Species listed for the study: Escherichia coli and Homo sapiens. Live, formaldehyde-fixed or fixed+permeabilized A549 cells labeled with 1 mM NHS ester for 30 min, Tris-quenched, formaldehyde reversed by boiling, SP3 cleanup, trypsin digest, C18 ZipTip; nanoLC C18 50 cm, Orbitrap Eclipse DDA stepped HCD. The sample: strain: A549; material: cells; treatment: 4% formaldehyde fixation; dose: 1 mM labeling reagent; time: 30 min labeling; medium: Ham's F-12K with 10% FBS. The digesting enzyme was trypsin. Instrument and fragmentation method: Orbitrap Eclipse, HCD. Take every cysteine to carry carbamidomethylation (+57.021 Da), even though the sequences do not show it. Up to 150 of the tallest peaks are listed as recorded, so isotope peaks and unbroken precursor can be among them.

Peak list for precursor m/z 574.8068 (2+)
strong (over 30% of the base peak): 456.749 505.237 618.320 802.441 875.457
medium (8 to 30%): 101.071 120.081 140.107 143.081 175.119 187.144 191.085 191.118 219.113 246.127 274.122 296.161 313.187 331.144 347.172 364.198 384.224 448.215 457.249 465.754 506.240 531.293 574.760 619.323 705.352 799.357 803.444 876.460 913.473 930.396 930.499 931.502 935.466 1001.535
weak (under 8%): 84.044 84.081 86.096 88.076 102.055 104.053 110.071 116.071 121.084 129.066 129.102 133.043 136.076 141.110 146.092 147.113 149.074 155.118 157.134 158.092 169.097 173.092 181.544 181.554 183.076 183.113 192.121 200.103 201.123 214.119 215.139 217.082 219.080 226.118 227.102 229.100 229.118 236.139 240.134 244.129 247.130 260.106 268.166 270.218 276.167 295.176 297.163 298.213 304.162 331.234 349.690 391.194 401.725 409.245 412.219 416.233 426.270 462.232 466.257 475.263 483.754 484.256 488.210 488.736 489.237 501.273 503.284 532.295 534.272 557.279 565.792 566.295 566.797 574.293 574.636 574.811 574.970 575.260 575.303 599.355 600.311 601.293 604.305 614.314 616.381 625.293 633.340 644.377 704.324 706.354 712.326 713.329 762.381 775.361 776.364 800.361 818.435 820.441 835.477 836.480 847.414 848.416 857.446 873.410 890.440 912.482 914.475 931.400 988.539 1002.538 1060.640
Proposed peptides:
1) FAQK(+56.03)IGGSER, probability 90%
Calculated monoisotopic mass: 1147.5986 Da | Bonds covered: 9 of 9 | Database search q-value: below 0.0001 | From protein: Cysteine and glycine-rich protein 1 (CSRP1, P21291) | Residues: 109-118 | Species: Homo sapiens | Measured neutral mass: 1147.599 Da | Order not fixed by the main ion series: none
Assignments: y1 +R 175.119, y2 +E 304.162, y3 +S 391.194, y4 +G 448.215, y5 +G 505.237, y6 +I 618.320, y7 +K(+56.03) 802.441, y7²⁺ 401.725, y8 +Q 930.499, y8²⁺ 465.754, y9 +A 1001.535, y9²⁺ 501.273, b2 +FA 219.113, b3 +Q 347.172, b4 +K(+56.03) 531.293, b5 +I 644.377, y1-NH3 158.092, y5-NH3 488.210, y6-H2O 600.311, y6-NH3 601.293, y8-H2O 912.482, y8-NH3 913.473, y8-H2O²⁺ 456.749, a2 191.118, a5 616.381, precursor-NH3²⁺ 566.295, AQ internal 200.103, SE internal 217.082, K(+56.03)I-CO internal 270.218, K(+56.03)I internal 298.213, QK(+56.03) internal 313.187, AQK(+56.03) internal 384.224, QK(+56.03)I internal 426.270, immonium E-H2O 84.044, immonium L/I 86.096, immonium Q 101.071, immonium E 102.055, immonium F 120.081, immonium F+i 121.084, a2+i 192.121, y8-H2O²⁺+i 457.249, y8²⁺+i 466.257, y5+i 506.240, b4+i 532.295, precursor-NH3²⁺+i 566.797, y6+i 619.323, y7+i 803.444, y8-NH3+i 914.475, y8+i 931.502, y9+i 1002.538